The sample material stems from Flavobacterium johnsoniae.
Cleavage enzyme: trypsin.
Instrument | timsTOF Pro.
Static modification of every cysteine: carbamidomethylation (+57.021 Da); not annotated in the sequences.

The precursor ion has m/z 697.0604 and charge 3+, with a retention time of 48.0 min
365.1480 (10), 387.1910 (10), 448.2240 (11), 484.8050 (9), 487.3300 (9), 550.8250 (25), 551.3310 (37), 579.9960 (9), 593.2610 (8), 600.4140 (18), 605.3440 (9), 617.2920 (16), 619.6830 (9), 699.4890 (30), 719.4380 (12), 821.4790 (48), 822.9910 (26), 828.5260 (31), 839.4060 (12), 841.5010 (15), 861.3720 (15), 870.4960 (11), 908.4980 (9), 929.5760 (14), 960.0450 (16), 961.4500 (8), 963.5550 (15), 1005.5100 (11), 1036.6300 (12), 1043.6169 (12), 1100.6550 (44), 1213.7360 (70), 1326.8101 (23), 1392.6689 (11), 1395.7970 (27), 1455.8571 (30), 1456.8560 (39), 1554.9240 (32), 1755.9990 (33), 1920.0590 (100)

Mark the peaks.
487.3300 y4
600.4140 y5
699.4890 y6
828.5260 y7
929.5760 y8
1043.6169 y9
1100.6550 y10
550.8250 y10 2+
1213.7360 y11
1326.8101 y12
1455.8571 y13
1554.9240 y14
821.4790 y15 2+
1755.9990 y16
960.0450 y17 2+
448.2240 b4
719.4380 y13-H2O 2+
617.2920 b6-NH3
365.1480 internal YNS
1456.8560 y13 13C

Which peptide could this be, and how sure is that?
GLYNSVELLGNTEVILAKR
Chance of being right: 99%

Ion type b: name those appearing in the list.
b4.

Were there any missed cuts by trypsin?
1 found, after K18.